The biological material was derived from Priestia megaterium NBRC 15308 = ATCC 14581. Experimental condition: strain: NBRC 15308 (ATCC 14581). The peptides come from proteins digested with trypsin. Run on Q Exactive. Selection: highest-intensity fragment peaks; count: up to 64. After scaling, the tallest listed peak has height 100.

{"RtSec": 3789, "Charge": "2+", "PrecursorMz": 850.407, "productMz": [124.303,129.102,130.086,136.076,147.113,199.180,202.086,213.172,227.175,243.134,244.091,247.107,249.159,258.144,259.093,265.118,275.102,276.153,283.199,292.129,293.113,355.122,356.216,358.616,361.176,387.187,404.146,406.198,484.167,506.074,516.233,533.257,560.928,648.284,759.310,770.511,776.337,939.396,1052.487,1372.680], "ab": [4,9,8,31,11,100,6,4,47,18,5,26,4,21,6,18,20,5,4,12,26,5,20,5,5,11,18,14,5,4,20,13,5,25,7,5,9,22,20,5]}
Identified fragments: {"129.102": "y1-H2O", "130.086": "y1-NH3", "136.076": "imm(Y)", "147.113": "y1", "199.180": "a2", "227.175": "b2", "243.134": "internal-LE", "244.091": "internal-QD", "258.144": "y2-H2O", "259.093": "internal-EE", "265.118": "internal-EY-CO", "275.102": "internal-EY-H2O", "276.153": "y2", "292.129": "internal-YQ", "293.113": "internal-EY", "356.216": "b3", "387.187": "y3-H2O", "406.198": "internal-LEY", "516.233": "y4-NH3", "533.257": "y4", "648.284": "y5", "759.310": "y6-NH3", "776.337": "y6", "939.396": "y7", "1052.487": "y8"}
Likeliest peptide: LLEYELYQDQEEK - secure
Monoisotopic mass: 1698.7988 Da
Bond coverage: 9 of 12
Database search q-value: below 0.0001
Organism: Priestia megaterium
Neutral mass: 1698.799 Da
Order taken from the database: Y4-E5, Q10-E11